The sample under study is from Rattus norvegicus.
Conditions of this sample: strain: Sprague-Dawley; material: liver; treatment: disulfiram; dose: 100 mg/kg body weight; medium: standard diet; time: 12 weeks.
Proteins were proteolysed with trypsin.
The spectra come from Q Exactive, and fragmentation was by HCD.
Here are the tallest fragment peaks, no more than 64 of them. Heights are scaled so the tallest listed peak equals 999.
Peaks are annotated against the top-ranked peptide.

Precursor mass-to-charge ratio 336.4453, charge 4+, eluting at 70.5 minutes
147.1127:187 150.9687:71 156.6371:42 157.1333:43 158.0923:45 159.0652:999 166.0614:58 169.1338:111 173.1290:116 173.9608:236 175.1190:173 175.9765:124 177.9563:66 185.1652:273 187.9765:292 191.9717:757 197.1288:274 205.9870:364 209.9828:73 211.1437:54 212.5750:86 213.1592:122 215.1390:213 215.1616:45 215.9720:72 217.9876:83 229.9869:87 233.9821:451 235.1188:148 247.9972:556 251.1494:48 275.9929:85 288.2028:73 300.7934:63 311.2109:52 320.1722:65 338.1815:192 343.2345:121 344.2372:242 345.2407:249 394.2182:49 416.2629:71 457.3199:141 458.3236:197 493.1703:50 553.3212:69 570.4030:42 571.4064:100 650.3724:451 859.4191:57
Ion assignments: 175.1190 = y1 +R, 288.2028 = y2 +L, 416.2629 = y3 +Q, 553.3212 = y4 +H, 650.3724 = y5 +P, 394.2182 = y6²⁺ +H, 158.0923 = y1-NH3, 215.1390 = a2
Sequence: LELSLHPHQLR
Posterior probability: 0.90
Modified residues: none; Error: +0.3 ppm; Explained intensity: 13%; Backbone bonds with an ion: 6 of 10; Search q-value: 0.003; Species: Rattus norvegicus